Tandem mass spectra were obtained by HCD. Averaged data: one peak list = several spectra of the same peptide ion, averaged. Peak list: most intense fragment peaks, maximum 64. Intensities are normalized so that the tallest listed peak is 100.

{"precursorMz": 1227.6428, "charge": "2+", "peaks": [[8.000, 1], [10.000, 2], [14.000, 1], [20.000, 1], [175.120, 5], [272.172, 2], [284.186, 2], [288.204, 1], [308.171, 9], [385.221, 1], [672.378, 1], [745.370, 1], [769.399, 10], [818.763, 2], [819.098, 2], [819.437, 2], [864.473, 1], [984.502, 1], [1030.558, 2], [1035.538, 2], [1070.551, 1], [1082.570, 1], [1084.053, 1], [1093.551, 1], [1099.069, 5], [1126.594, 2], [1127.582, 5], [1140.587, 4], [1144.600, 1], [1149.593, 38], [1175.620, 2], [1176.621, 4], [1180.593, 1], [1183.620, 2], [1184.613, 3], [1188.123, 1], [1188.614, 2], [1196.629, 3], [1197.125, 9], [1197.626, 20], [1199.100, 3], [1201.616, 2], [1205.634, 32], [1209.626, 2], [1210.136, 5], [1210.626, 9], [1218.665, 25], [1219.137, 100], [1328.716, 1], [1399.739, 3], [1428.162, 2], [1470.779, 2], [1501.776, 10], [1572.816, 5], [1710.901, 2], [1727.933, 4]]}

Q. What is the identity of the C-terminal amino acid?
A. Arginine, written R.

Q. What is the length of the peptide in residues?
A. Its length is 22 residues.

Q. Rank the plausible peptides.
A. {"TRGWPETRAALANMVQAAQNLR": "98%"}

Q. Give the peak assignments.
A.
1219.137 → precursor-NH3++
769.399 → b14-H2O++
1099.069 → y20++
1127.582 → y10-NH3+
175.120 → y1+
1140.587 → b21++
1727.933 → y16+
1399.739 → y13+
1126.594 → b10+
1470.779 → y14+
1030.558 → y9+
1710.901 → y16-NH3+
984.502 → b8+
1084.053 → b20++
1328.716 → y12+
1070.551 → y19++
1144.600 → y10+
288.204 → y2+
864.473 → y16++
385.221 → y3-NH3+
672.378 → y6+

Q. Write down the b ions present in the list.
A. b8, b10, b20 and b21.

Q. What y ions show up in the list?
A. y1, y2, y6, y9, y10, y12, y13, y14, y16, y19 and y20.

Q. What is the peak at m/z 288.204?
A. For m/z 288.204, the assignment is y2+: the last 2 residues (LR), charge 1+.

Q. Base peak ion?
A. The ion precursor-NH3++ gives the peak at m/z 1219.137; it corresponds to the whole peptide after loss of ammonia.